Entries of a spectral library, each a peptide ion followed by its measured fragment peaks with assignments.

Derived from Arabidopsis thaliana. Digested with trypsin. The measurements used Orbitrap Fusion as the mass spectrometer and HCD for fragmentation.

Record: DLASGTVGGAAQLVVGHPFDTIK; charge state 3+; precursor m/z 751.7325
110.071 76 imm. H
120.081 73 imm. F
129.102 73 y1-18
130.086 55 y1-17
147.112 102 y1
158.081 73
159.076 211
159.091 54
172.072 113
181.633 75
183.113 57
186.087 60 internal GGA
187.071 242
187.143 85
197.129 60
200.103 85 internal GAA
201.087 287
201.123 999 a2
228.098 109 internal SGT-18
229.118 685 b2
240.134 54
245.126 74
246.109 69 internal SGT
255.109 147
257.125 66 internal GGAA
260.197 67 y2
273.120 228
288.229 224
299.135 79
299.172 54
300.156 246 b3
327.168 64
357.178 56
360.156 53 internal PFD
361.246 73 y3
368.195 58
385.184 53
398.204 54
401.313 89
446.278 57
447.279 76
512.246 59
514.397 97
527.249 55 b6-18
586.329 165
597.337 49
597.435 58
598.334 58
601.310 54
647.358 66
661.432 137
710.516 62
717.393 99
718.396 155
720.394 324 y6
721.397 332
723.392 68
774.515 100
777.930 59
805.444 58 y16^2
805.940 143
806.443 230
816.459 70
817.466 172
855.979 137
857.450 73 y7
889.546 68
890.532 50
907.002 55
914.475 201 y8
915.481 336
917.525 127
940.585 60
978.524 76
1003.589 131
1013.546 173 y9
1014.549 348
1028.532 65
1054.616 161
1101.597 55
1112.609 115 y10
1113.612 271
1118.615 241
1146.592 90
1147.594 167
1167.700 52
1203.608 205
1204.613 573
1226.694 168
1227.684 186
1231.698 59
1232.701 71
1338.722 70
1354.751 49
1355.754 55
1356.684 98
1425.800 68
1426.799 81
1610.878 51
1611.875 74
Confidence: 99%

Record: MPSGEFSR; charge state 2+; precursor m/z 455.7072
78.080 15
81.222 19
86.096 110
104.052 600 imm. M
119.357 18
120.080 37 imm. F
157.097 99 internal PS-28
158.092 22 y1-17
175.118 92 y1
181.096 74
181.625 55
185.091 84 internal PS
199.070 20
199.180 35
201.105 81 a2
207.627 17
209.409 19
210.086 21
229.099 23 b2
232.139 45
245.124 48 y2-17
262.149 30 y2
274.103 41 internal SGE
316.134 29 b3
371.156 32 internal PSGE
381.182 24 y7-18^2
390.187 544 y7^2
392.192 23 y3-17
409.219 164 y3
416.257 25
431.706 59
518.221 23 internal PSGEF
529.345 32
538.261 38 y4
595.283 364 y5
664.304 64 y6-18
682.314 999 y6
692.301 72
761.356 53 y7-18
762.341 32 y7-17
779.368 574 y7
Confidence: 99%